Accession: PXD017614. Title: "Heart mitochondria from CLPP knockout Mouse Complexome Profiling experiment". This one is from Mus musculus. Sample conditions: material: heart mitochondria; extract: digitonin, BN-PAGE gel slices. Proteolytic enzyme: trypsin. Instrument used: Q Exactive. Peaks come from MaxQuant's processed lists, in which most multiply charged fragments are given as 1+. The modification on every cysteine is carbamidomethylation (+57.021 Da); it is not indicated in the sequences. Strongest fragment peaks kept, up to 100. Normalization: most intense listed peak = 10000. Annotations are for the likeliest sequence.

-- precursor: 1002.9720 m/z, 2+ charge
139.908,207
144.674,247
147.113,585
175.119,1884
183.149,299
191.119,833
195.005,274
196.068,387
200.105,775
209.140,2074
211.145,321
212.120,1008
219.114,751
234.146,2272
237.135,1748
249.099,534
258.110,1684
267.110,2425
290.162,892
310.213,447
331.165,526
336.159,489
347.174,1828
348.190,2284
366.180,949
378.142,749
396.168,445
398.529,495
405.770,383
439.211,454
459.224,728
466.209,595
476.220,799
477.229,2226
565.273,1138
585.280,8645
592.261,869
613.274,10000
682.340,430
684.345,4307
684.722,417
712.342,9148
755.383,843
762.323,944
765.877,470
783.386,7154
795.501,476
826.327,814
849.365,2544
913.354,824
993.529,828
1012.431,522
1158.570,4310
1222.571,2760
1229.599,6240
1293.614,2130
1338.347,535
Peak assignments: y_1 147.113; int(PL-CO) 183.149; a_2 191.119; int(AQ) 200.105; int(HV-CO) 209.140; int(PL) 211.145; b_2 219.114; y_2 234.146; int(HV) 237.135; int(EH-H2O) 249.099; int(QE) 258.110; int(EH) 267.110; int(PLV) 310.213; y_3-NH3 331.165; b_3 347.174; y_3 348.190; int(EHV) 366.180; y_4-H2O 459.224; int(AQEH) 466.209; b_4 476.220; y_4 477.229; a_5 585.280; y_5 592.261; b_5 613.274; a_6 684.345; b_6 712.342; a_7 755.383; b_7 783.386; y_7 826.327; y_8-CH4SO 849.365; y_8 913.354; b_9 993.529; y_9 1012.431; y_11-CH4SO 1158.570; y_11 1222.571; y_12 1293.614
Likeliest peptide: FAQEHVAPLVSSM(+15.99)DENSK, 0.99
PTMs: oxidation on M13
Formula: C85H133N23O31S
Cleavages seen: 14 of 17
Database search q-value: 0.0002
Organism: Mus musculus